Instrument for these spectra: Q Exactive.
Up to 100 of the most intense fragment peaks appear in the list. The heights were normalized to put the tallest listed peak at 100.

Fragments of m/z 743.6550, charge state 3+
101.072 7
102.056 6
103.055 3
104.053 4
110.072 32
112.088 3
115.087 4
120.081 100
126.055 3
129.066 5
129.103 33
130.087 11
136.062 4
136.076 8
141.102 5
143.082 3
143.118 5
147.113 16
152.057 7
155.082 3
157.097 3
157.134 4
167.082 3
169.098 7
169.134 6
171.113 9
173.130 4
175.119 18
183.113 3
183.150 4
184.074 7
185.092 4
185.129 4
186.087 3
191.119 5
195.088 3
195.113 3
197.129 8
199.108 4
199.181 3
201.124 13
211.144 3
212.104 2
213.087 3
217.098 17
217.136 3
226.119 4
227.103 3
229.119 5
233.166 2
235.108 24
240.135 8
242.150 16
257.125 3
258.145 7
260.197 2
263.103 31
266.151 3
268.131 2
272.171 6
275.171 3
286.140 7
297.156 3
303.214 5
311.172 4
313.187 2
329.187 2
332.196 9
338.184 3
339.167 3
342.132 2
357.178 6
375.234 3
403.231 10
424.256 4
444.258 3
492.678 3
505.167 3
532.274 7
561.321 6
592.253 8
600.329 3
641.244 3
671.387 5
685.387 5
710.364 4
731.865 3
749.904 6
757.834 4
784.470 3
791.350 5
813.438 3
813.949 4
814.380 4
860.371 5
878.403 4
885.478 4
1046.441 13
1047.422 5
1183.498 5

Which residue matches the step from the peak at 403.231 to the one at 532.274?
The interval measures 129.043 and matches glutamate (E), residue mass 129.043.

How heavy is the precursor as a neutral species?
Using (m/z − 1.00728) × 3, the mass is 2227.943 Da.

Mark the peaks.
147.113 [y1]; 275.171 [y2]; 332.196 [y3]; 403.231 [y4]; 532.274 [y5]; 791.350 [y8]; 641.244 [y12(2+)]; 263.103 [b2]; 129.103 [y1-18]; 130.087 [y1-17]; 258.145 [y2-17]; 860.371 [y9-98]; 1046.441 [y11-98]; 1183.498 [y12-98]; 592.253 [y12-98(2+)]; 757.834 [y15-98(2+)]; 814.380 [y16-98(2+)]; 878.403 [y18-98(2+)]; 235.108 [a2]; 129.066 [int GA]; 143.118 [int LG-28]; 157.134 [int AL-28]; 171.113 [int LG]; 173.130 [int SL-28]; 183.113 [int SL-18]; 185.129 [int AL]; 186.087 [int GQ]; 195.088 [int HG]; 201.124 [int SL]; 229.119 [int DL]; 242.150 [int LGA]; 257.125 [int AGQ]; 286.140 [int DLG]; 338.184 [int SLH]; 357.178 [int DLGA]; 101.072 [immonium Q]; 102.056 [immonium E]; 104.053 [immonium M]; 110.072 [immonium H]; 120.081 [immonium F]

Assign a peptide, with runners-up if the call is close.
FDLGALMSLHGES[Phospho]GSDEAGQK
P(correct): 90%
Also possible: FDLGALMSLHGESGS[Phospho]DEAGQK (5%)
Localization is not certain.

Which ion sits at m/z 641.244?
At m/z 641.244 the ion is y12(2+), which denotes the last 12 residues (HGESGSDEAGQK), charge 2+.

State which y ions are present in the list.
y1, y2, y3, y4, y5, y8 and y12.